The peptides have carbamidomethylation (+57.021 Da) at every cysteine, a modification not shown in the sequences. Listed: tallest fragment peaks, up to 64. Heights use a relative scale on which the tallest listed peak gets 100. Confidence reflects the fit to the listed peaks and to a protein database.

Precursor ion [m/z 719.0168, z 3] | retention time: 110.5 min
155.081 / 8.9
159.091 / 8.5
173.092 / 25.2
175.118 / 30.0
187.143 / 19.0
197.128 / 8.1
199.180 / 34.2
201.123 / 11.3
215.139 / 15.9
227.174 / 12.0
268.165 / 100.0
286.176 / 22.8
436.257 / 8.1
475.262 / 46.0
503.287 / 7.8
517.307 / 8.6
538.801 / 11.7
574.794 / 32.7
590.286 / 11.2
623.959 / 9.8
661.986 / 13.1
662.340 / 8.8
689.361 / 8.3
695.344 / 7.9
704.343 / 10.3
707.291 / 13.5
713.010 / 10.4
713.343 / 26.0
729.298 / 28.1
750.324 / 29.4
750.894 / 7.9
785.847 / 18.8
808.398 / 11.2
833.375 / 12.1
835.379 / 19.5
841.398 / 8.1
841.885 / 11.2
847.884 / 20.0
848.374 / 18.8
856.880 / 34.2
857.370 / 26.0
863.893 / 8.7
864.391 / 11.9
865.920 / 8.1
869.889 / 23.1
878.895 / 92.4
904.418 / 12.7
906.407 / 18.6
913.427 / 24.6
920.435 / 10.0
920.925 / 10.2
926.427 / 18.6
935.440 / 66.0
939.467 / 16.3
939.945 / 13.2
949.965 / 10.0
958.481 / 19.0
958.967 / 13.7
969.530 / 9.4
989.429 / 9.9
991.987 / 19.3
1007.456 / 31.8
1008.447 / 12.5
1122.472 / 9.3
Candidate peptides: {"ATIISVIPSIDTGVCDAQTR and a calcium ion in place of two protons (+37.947 Da), position not fixed by the fragments": "90%"}
Protein match: Thiol peroxidase (tpx, A0ABM5M002); Position in protein: 46-65; Precursor neutral mass: 2154.029 Da
Identified fragments: 268.165 [b3-H2O], 878.895 [y16(2+)], 935.440 [y17(2+)], 475.262 [y4], 199.180 [internal-II-CO], 1007.456 [y9], 175.118 [y1], 750.324 [y6], 729.298 [y13(2+)], 713.343 [p-NH3(3+)], 173.092 [b2], 869.889 [y16-H2O(2+)], 286.176 [b3], 835.379 [y15(2+)], 991.987 [y18(2+)], 187.143 [internal-TI-CO], 785.847 [y14(2+)], 926.427 [y17-H2O(2+)], 906.407 [y8], 215.139 [internal-TI], 227.174 [internal-II], 201.123 [internal-IS], 590.286 [y5], 713.010 [p-H2O(3+)], 623.959 [y17(3+)], 155.081 [b2-H2O], 197.128 [internal-TI-H2O]

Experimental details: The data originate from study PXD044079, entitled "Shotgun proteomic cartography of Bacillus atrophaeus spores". Sample: Bacillus atrophaeus ATCC 9372. Spore proteins briefly migrated on SDS-PAGE, excised as a single band, trypsin digested, and analysed by LC-MS/MS on a Q Exactive HF. Conditions of this sample: strain: ATCC 9372; material: spores; extract: SDS-PAGE single band, trypsin digest. Proteins were subjected to digestion with trypsin. What were the spectra measured on? Q Exactive HF.